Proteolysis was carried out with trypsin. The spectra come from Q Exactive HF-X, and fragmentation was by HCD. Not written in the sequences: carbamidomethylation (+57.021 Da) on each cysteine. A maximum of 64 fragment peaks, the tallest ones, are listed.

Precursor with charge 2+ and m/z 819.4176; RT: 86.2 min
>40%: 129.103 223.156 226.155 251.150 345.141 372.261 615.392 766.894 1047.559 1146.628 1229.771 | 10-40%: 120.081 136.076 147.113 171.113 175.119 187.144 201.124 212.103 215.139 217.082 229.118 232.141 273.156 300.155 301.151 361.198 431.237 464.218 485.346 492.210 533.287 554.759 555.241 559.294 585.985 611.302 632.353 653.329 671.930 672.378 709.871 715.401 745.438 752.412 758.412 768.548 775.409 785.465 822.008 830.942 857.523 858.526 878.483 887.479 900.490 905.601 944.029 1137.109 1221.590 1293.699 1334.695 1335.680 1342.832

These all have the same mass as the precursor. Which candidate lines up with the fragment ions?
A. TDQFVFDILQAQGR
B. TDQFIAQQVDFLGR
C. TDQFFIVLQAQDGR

Answer: A (TDQFVFDILQAQGR). For the b and y ions, the match counts are 13 for A, 7 for B and 7 for C.

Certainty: 99%
Fragment matches:
175.119,y1
232.141,y2
431.237,y4
559.294,y5
672.378,y6
785.465,y7
900.490,y8
1047.559,y9
1146.628,y10
1293.699,y11
217.082,b2
345.141,b3
492.210,b4
120.081,imm(F)